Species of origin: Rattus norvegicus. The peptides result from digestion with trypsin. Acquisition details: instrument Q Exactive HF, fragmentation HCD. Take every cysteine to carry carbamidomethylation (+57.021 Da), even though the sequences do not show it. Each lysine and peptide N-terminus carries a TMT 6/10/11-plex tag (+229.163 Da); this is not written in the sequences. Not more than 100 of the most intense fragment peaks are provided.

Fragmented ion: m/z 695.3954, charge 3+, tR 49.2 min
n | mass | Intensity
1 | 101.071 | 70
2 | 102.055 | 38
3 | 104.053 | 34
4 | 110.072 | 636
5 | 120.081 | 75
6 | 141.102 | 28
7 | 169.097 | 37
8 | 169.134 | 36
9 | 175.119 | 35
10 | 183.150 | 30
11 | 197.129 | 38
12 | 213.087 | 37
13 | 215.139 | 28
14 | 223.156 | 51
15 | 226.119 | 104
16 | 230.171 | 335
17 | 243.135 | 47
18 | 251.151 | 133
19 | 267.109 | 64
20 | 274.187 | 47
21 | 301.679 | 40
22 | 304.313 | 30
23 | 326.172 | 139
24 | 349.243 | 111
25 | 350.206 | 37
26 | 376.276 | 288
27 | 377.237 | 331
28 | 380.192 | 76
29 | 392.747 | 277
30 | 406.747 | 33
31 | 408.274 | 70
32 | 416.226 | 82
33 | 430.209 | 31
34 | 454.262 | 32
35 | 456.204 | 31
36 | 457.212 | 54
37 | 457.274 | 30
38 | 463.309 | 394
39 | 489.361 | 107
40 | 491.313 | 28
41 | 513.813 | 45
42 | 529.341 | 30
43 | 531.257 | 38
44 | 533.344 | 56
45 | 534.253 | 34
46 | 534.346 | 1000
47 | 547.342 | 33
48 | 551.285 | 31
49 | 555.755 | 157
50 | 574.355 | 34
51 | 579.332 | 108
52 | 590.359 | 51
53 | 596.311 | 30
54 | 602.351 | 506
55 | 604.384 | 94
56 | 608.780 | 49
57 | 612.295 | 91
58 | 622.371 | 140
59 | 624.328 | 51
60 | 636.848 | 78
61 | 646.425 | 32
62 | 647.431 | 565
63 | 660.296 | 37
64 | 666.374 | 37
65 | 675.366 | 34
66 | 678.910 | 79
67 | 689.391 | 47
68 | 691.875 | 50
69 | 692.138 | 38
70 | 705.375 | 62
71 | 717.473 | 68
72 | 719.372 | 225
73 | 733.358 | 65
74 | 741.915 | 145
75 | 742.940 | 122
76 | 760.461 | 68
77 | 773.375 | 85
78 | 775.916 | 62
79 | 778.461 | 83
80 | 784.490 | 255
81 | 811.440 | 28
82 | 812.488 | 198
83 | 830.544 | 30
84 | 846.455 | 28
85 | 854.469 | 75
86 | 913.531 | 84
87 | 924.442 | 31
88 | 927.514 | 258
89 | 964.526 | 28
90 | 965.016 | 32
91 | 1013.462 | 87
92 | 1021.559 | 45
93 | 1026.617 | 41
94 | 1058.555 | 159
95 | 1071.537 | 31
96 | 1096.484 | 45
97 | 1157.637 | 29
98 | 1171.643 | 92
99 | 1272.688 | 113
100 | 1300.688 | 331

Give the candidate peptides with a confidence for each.
FPQPLN[Deamidated]MLEHLASK, probability 99%

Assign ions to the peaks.
immonium Q (101.071); immonium E (102.055); immonium M (104.053); immonium H (110.072); immonium F (120.081); int LE-CO (215.139); y2-H2O++ (223.156); int PQ (226.119); tag ion (230.171); int LE (243.135); int HL (251.151); int EH (267.109); int PLN[Deamidated] (326.172); a1+ (349.243); y1+ (376.276); b1+ (377.237); int LEH (380.192); y5++ (392.747); int PLN[Deamidated]M (457.212); y6++ (457.274); y2+ (463.309); y7++ (513.813); y3+ (534.346); int PQPLN[Deamidated] (551.285); a3+ (574.355); y8++ (579.332); b3+ (602.351); y9++ (636.848); y4+ (647.431); precursor-H2O+++ (689.391); b10++ (719.372); y11++ (741.915); b11++ (775.916); y5+ (784.490); b12++ (811.440); b5+ (812.488); y13++ (854.469); y6+ (913.531); b6+ (927.514); y7+ (1026.617); b7+ (1058.555); b8+ (1171.643); y9+ (1272.688); b9+ (1300.688)